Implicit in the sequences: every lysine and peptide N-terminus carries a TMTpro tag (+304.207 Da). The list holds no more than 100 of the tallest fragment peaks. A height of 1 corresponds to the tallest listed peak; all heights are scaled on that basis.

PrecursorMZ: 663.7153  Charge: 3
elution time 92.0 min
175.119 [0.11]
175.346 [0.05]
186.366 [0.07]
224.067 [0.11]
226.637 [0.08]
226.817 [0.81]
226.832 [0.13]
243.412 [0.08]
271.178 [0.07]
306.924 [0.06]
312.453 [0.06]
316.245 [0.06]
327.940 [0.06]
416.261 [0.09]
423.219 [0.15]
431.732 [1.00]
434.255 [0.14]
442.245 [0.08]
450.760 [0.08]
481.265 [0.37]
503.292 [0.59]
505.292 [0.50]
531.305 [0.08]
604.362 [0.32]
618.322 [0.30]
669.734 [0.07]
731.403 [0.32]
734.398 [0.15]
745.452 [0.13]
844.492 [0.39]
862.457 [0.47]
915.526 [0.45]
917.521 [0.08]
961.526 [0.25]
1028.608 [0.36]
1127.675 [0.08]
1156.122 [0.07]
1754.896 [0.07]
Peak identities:
- y1+, 175.119
- y4+, 416.261
- y5+, 503.292
- y6+, 618.322
- y7+, 731.403
- y8+, 844.492
- b1+, 434.255
- b2+, 505.292
- b3+, 604.362
- y2-NH3+, 271.178
Possible peptides:
  EAVNQVISLLDSGALR (confidence 99%)
Mods: only the fixed ones; Molecular formula: C80[13C]7H150N22[15N]2O28; Calculated monoisotopic mass: 1988.1227 Da; Cleavages seen: 9 of 15; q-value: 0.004; Observed mass: 1988.124 Da; Residues whose order the peaks leave open: N4-S8, G13-L15

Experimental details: Peptides were produced with trypsin as the protease. Spectra were acquired on Orbitrap Fusion Lumos.